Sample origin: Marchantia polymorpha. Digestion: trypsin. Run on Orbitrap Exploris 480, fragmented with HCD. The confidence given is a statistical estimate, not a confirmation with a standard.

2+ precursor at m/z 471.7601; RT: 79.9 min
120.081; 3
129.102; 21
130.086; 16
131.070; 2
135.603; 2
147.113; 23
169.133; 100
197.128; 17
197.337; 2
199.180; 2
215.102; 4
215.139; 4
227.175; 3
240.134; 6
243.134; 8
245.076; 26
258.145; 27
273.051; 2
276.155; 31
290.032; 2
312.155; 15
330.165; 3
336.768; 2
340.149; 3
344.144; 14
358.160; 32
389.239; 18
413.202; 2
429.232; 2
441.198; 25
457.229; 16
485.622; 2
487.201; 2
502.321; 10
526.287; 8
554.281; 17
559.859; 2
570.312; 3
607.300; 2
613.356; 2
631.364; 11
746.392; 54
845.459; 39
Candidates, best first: {"PVDELIEK": "high, 99%"}
PTMs: none; Bonds covered: 7 of 7; Precursor neutral mass: 941.506 Da; Order taken from the database: none
Peak assignments: y1 (147.113) | y2 (276.155) | y3 (389.239) | y4 (502.321) | y5 (631.364) | y6 (746.392) | y7 (845.459) | b2 (197.128) | b3 (312.155) | b4 (441.198) | b5 (554.281) | y1-H2O (129.102) | y1-NH3 (130.086) | y2-H2O (258.145) | y5-H2O (613.356) | a2 (169.133) | a4 (413.202) | a5 (526.287) | int LI-CO (199.180) | int VD (215.102) | int EL-CO (215.139) | int LI (227.175) | int EL (243.134) | int DE (245.076) | int DEL-H2O (340.149) | int VDE (344.144) | int DEL (358.160) | int VDEL (457.229)